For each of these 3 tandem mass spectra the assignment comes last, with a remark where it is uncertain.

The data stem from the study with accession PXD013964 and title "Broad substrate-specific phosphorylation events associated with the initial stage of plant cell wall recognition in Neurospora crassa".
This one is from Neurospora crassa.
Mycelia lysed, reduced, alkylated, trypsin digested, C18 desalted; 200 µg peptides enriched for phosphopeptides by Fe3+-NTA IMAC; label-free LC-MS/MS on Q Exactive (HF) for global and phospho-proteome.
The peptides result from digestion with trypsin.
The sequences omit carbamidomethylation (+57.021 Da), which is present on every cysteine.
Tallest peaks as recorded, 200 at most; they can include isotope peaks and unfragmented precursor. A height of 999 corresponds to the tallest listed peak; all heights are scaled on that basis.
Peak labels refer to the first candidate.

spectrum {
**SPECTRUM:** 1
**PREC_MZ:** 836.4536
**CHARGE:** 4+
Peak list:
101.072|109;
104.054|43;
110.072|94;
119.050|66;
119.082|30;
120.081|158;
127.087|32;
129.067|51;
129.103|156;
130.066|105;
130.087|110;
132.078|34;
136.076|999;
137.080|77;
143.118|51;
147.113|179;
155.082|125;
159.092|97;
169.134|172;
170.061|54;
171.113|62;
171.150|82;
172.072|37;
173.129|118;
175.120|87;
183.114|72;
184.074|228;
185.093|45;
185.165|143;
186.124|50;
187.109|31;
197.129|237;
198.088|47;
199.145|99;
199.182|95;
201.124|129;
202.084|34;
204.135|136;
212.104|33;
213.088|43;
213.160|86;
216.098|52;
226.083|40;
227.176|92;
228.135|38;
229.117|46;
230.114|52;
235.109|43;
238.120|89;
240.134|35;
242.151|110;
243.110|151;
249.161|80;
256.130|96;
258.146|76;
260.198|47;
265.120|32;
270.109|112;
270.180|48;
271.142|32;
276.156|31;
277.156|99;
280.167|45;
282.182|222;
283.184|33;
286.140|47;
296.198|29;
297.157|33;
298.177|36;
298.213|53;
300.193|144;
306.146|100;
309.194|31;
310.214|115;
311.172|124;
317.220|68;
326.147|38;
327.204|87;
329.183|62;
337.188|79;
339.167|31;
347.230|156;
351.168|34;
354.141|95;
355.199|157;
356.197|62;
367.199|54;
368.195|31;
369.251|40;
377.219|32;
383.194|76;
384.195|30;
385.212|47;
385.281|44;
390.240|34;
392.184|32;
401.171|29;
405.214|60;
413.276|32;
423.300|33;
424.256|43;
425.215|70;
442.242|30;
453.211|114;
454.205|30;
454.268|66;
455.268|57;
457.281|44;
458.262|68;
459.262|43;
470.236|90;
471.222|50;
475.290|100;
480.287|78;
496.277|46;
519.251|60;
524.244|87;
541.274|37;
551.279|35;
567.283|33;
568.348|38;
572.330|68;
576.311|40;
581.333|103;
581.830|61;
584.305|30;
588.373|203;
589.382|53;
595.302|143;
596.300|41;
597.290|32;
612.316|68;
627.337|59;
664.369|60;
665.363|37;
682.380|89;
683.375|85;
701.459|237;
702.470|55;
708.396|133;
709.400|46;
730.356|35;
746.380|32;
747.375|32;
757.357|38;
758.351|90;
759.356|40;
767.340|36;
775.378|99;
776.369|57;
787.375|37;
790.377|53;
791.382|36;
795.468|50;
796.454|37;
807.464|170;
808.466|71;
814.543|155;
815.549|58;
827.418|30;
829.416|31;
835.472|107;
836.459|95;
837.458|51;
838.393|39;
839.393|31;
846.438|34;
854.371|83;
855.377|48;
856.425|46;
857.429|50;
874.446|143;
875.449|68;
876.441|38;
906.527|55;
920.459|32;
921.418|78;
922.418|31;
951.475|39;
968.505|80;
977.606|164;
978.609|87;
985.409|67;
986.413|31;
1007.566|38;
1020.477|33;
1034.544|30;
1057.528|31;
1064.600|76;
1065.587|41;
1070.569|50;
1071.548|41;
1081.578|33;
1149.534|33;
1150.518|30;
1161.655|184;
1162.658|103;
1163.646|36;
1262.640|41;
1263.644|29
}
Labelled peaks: 147.113 -> y1 +K | 260.198 -> y2 +I | 347.230 -> y3 +S | 475.290 -> y4 +Q | 588.373 -> y5 +L | 701.459 -> y6 +L | 814.543 -> y7 +L | 977.606 -> y8 +Y | 129.067 -> b2 +AG | 470.236 -> b6 | 541.274 -> b7 +A | 612.316 -> b8 +A | 775.378 -> b9 +Y | 874.446 -> b10 +V | 1070.569 -> b12 +PV | 129.103 -> y1-H2O | 130.087 -> y1-NH3 | 457.281 -> y4-H2O | 458.262 -> y4-NH3 | 1071.548 -> y19-NH3++ | 354.141 -> b5-NH3 | 453.211 -> b6-NH3 | 524.244 -> b7-NH3 | 758.351 -> b9-NH3 | 857.429 -> b10-NH3 | 101.072 -> a2 | 442.242 -> a6 | 242.151 -> internal VAA | 243.110 -> internal AGN | 271.142 -> internal GNV | 296.198 -> internal VPV | 306.146 -> internal AAY | 310.214 -> internal PVI | 311.172 -> internal LQS-H2O | 329.183 -> internal LQS | 356.197 -> internal NVAA | 390.240 -> internal YLL | 405.214 -> internal QYL | 423.300 -> internal PVIL | 459.262 -> internal YVPV | 104.054 -> imm M | 110.072 -> imm H | 136.076 -> imm Y | 137.080 -> imm Y 13C | 589.382 -> y5 13C | 759.356 -> b9-NH3 13C | 815.549 -> y7 13C | 875.449 -> b10 13C | 978.609 -> y8 13C
Assignment: AGAGNVAAYVPVILQSMHQGGNTQYLLLQSIK as its M+1 isotope
P(correct): 80%
Lower-ranked matches: AGAGNVAAYVPVILQSMHQGGN(+0.98)TQYLLLQSIK, 5%
From protein: Cullin binding protein CanA (NCU08875, V5IKW9)

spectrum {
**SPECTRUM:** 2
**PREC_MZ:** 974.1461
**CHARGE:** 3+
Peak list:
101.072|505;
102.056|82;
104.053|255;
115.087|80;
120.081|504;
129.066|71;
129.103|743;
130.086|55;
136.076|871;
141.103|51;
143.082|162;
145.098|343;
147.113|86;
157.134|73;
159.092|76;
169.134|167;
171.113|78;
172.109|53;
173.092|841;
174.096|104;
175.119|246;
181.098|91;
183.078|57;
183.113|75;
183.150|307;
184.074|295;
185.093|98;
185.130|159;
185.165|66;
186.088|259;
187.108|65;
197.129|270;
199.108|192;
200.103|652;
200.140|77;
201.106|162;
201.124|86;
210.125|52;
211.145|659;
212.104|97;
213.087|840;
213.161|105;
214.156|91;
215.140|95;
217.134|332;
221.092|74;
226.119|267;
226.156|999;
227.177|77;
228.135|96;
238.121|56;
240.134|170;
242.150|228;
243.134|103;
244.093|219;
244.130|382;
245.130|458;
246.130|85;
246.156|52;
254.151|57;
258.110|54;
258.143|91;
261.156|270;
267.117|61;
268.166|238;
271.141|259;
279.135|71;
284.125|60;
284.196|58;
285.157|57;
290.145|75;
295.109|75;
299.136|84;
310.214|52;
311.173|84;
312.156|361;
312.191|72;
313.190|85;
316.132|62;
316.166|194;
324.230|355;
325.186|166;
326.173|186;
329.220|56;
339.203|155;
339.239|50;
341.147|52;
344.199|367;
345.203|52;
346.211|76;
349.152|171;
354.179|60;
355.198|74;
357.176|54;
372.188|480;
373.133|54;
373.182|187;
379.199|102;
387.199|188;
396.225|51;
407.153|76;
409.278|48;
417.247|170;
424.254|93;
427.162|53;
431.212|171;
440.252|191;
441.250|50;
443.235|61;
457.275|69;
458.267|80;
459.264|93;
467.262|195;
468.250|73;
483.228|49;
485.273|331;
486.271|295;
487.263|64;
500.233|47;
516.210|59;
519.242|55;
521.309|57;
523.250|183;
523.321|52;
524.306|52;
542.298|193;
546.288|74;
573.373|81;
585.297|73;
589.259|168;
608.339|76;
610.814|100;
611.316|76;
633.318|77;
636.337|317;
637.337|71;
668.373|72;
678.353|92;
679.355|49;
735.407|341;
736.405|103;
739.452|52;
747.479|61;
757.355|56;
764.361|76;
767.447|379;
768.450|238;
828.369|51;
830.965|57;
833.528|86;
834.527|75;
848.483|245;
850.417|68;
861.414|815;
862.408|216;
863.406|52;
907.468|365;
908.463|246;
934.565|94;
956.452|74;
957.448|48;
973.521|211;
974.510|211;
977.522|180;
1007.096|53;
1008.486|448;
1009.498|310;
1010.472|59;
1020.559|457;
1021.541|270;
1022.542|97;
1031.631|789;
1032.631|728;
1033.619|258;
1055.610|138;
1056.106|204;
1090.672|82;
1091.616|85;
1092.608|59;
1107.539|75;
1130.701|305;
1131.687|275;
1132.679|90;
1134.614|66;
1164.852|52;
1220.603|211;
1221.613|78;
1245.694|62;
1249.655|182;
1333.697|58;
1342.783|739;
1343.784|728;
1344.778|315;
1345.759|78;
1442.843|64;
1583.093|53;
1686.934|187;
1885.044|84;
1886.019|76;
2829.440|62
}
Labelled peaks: 147.113 -> y1 +K | 346.211 -> y3 +AQ | 417.247 -> y4 +A | 546.288 -> y5 +E | 633.318 -> y6 +S | 764.361 -> y7 +M | 861.414 -> y8 +P | 431.212 -> y8++ | 1008.486 -> y9 +F | 1107.539 -> y10 +V | 850.417 -> y15++ | 213.087 -> b2 +DP | 523.250 -> b5 +NPV | 636.337 -> b6 +I | 735.407 -> b7 +V | 848.483 -> b8 +L | 977.522 -> b9 +E | 1220.603 -> b11 +NE | 1333.697 -> b12 +L | 129.103 -> y1-H2O | 130.086 -> y1-NH3 | 258.143 -> y2-NH3 | 407.153 -> b4-NH3 | 185.093 -> a2 | 299.136 -> a3 | 608.339 -> a6 | 271.141 -> internal AAQ | 285.157 -> internal GQV | 310.214 -> internal PVI | 311.173 -> internal NPV | 316.132 -> internal PMS | 344.199 -> internal VFP | 349.152 -> internal YGQ | 357.176 -> internal LEN | 373.133 -> internal ENE | 409.278 -> internal PVIV | 424.254 -> internal NPVI | 516.210 -> internal PMSEA | 521.309 -> internal PNPVI | 101.072 -> imm Q | 102.056 -> imm E | 104.053 -> imm M | 120.081 -> imm F | 136.076 -> imm Y | 345.203 -> internal VFP 13C | 637.337 -> b6 13C | 736.405 -> b7 13C | 1009.498 -> y9 13C | 1221.613 -> b11 13C
Assignment: DPNPVIVLENELMYGQVFPMSEAAQK as its M+1 isotope
P(correct): 85%
From protein: Pyruvate dehydrogenase E1 component subunit beta (ace-3, Q1K937)

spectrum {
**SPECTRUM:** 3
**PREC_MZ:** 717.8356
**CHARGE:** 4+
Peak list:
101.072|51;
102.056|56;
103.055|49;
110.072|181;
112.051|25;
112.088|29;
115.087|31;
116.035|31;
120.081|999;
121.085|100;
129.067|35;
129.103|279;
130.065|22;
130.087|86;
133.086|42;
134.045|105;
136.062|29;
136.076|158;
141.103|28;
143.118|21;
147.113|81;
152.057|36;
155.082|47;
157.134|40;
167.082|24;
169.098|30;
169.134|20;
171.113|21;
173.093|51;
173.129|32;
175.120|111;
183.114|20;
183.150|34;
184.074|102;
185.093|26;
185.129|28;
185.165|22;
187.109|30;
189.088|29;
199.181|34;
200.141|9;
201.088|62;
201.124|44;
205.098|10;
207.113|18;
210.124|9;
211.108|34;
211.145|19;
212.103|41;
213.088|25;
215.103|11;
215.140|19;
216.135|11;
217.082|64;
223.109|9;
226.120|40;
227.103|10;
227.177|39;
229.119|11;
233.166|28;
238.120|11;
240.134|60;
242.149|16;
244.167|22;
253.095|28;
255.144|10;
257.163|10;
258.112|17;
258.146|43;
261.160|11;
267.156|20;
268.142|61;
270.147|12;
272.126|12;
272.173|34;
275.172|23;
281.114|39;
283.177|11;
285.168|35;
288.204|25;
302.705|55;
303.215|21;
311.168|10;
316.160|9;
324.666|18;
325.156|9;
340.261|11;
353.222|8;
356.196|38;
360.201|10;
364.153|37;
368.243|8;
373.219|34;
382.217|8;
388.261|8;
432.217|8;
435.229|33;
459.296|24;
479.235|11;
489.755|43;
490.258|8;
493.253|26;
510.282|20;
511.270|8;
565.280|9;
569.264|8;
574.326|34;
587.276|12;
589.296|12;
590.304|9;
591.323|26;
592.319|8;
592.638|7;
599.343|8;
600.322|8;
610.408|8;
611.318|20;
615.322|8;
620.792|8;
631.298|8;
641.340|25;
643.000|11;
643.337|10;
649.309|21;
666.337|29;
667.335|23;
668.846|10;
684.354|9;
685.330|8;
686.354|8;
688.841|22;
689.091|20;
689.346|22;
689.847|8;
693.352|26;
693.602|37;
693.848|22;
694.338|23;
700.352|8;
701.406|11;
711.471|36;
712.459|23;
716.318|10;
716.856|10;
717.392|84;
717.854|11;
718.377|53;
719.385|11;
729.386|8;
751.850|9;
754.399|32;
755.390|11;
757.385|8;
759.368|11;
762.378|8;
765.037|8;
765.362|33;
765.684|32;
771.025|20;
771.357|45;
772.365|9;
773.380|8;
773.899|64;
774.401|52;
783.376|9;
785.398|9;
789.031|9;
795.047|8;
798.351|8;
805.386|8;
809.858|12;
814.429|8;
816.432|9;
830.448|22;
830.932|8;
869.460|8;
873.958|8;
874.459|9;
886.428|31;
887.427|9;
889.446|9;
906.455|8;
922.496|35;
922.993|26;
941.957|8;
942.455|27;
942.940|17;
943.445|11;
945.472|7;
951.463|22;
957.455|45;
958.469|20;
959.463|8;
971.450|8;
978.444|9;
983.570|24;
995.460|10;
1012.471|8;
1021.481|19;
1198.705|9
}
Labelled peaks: 147.113 -> y1 +K | 275.172 -> y2 +Q | 388.261 -> y3 +L | 459.296 -> y4 +A | 574.326 -> y5 +D | 356.196 -> y6++ +H | 869.460 -> y8 +GT | 435.229 -> y8++ | 757.385 -> y13++ | 814.429 -> y14++ +N | 945.472 -> y16++ +DF | 285.168 -> b2 +QR | 382.217 -> b3 +P | 510.282 -> b4 +Q | 129.103 -> y1-H2O | 130.087 -> y1-NH3 | 257.163 -> y2-H2O | 258.146 -> y2-NH3 | 589.296 -> y11-NH3++ | 267.156 -> b2-H2O | 268.142 -> b2-NH3 | 493.253 -> b4-NH3 | 666.337 -> b6-H3PO4 | 995.460 -> b9-H3PO4 | 101.072 -> a1 | 110.072 -> imm H | 112.088 -> imm R-NH3 | 120.081 -> imm F | 136.076 -> imm Y | 121.085 -> imm F 13C | 667.335 -> b6-H3PO4 13C
Assignment: QRPQS(+79.97)SVDDFNYRPLDGTHDALQK as its M+1 isotope
P(correct): 40%
Lower-ranked matches: QRPQSS(+79.97)VDDFNYRPLDGTHDALQK as its M+1 isotope, 30%; QRPQSSVDDFNY(+79.97)RPLDGTHDALQK as its M+1 isotope, 15%
From protein: Dim2-associated protein 1 (dap-1, V5IMT0)